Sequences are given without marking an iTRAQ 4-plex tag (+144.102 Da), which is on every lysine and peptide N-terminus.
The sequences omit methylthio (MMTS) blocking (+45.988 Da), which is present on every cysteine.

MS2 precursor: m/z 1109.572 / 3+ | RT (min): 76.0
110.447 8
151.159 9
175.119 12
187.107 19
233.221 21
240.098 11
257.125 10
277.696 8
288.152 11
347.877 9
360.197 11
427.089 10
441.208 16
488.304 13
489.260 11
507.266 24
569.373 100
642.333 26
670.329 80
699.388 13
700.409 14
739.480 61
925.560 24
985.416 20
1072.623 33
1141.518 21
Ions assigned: 175.12 = y1, 257.13 = int QQ, 360.20 = b3, 441.21 = int PSQQ, 489.26 = b4-H2O, 507.27 = b4, 569.37 = y5, 642.33 = a5, 670.33 = b5, 739.48 = y7, 925.56 = y8, 1072.62 = y9
Candidates, best first: {"AGSFYPSETTPSQQLQQM(+15.99)IFWGIPALLR": 0.90}
Calculated mass: 3325.6927 Da; Bonds covered: 8 of 27; Observed mass: 3325.694 Da; Order not shown by the fragments: A1-S3, P6-I19, G22-I23, P24-L27

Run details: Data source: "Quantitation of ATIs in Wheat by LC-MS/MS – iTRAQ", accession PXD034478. The study's record names Triticum aestivum and Triticum turgidum subsp. durum. Proteolysis was carried out with trypsin. Mass spectrometer used: Q Exactive HF.